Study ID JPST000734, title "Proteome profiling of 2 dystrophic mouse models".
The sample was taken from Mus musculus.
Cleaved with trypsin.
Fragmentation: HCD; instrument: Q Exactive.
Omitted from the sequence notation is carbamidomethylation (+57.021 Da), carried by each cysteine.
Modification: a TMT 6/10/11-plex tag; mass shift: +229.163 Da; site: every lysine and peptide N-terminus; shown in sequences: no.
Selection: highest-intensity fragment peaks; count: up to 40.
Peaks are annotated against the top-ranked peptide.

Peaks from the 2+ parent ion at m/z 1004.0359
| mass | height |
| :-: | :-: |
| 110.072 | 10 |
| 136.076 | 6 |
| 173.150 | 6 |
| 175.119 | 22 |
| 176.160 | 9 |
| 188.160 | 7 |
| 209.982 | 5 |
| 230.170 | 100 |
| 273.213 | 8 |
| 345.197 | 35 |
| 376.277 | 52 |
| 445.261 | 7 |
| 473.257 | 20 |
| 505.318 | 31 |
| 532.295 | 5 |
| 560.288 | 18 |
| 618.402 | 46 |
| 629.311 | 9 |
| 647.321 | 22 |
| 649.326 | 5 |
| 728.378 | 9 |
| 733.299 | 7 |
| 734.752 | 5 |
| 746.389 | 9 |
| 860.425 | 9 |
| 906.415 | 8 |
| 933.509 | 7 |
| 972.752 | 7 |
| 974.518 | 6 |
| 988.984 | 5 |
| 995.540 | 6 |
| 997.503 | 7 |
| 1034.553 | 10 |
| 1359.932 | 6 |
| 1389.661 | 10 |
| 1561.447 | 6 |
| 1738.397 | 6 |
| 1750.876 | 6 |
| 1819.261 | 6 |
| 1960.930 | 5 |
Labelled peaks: y1 +K (376.28), y2 +E (505.32), y3 +I (618.40), y6 +AED (933.51), y7 +T (1034.55), b1 +D (345.20), b2 +Q (473.26), b3 +S (560.29), b4 +S (647.32), b5 +V (746.39), b7 +GG (860.43), b12 (1389.66), b4-H2O (629.31), b5-H2O (728.38), a2 (445.26), a3 (532.30), cleaved tag (230.17)
Best candidate: DQSSVGGLTAEDIEK
Certainty: almost certain
Modifications: only the fixed ones
Precursor mass error: -0.1 ppm
Intensity explained: 70%
Bonds covered: 11 of 14
Species: Mus musculus
Precursor neutral mass: 2006.057 Da
Peptide ends: one end was not made by the enzyme